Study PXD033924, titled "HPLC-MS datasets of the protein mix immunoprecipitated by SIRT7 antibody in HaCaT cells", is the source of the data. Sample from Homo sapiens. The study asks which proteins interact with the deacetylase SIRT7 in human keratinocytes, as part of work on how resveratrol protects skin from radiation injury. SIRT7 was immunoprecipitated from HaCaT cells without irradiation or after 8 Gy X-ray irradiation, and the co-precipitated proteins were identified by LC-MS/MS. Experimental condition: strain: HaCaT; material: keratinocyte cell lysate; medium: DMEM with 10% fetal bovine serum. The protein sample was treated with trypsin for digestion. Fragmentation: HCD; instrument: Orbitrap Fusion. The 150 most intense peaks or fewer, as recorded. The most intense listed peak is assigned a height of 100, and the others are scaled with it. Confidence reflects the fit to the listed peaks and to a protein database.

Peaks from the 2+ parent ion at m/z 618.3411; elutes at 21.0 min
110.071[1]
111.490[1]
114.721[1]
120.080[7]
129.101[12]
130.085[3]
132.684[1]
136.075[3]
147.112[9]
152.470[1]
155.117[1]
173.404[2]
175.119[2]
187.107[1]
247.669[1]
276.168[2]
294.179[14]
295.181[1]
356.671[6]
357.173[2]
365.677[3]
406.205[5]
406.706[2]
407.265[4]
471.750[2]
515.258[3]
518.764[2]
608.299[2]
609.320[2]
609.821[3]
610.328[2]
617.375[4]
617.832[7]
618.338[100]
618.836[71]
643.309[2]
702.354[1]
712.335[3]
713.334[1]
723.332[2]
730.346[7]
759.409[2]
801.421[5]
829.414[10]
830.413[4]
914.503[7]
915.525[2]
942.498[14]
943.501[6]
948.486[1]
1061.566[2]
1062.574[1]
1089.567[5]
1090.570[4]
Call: RASAEQSVLFK, near certain, 99%
Molecular formula: C54H90N16O17
Precursor error: +0.5 ppm
Share of listed intensity explained: 90%
Bond coverage: 6 of 10
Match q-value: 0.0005
From protein: Beta/gamma crystallin domain-containing protein 1 (CRYBG1, Q9Y4K1)
Position in protein: 1191-1201
Protein's organism: Homo sapiens
Observed mass: 1234.668 Da
Residues whose order the peaks leave open: R1-E5
Matched peaks: 120.080 -> immonium F | 129.101 -> y1-H2O | 130.085 -> y1-NH3 | 147.112 -> y1 | 187.107 -> internal-SV | 276.168 -> y2-H2O | 294.179 -> y2 | 295.181 -> y2 13C | 356.671 -> b7-H2O^2+ | 357.173 -> b7-H2O^2+ 13C | 365.677 -> b7^2+ | 406.205 -> b8-H2O^2+ | 406.706 -> b8-H2O^2+ 13C | 407.265 -> y3 | 471.750 -> b9^2+ | 515.258 -> b5 | 609.821 -> precursor-NH3^2+ | 610.328 -> precursor-NH3^2+ 13C | 618.338 -> precursor^2+ | 618.836 -> precursor^2+ 13C | 643.309 -> b6 | 702.354 -> a7 | 712.335 -> b7-H2O | 713.334 -> b7-H2O 13C | 730.346 -> b7 | 801.421 -> a8 | 829.414 -> b8 | 830.413 -> b8 13C | 914.503 -> a9 | 942.498 -> b9 | 943.501 -> b9 13C | 1061.566 -> y10-H2O | 1062.574 -> y10-H2O 13C | 1089.567 -> b10 | 1090.570 -> b10 13C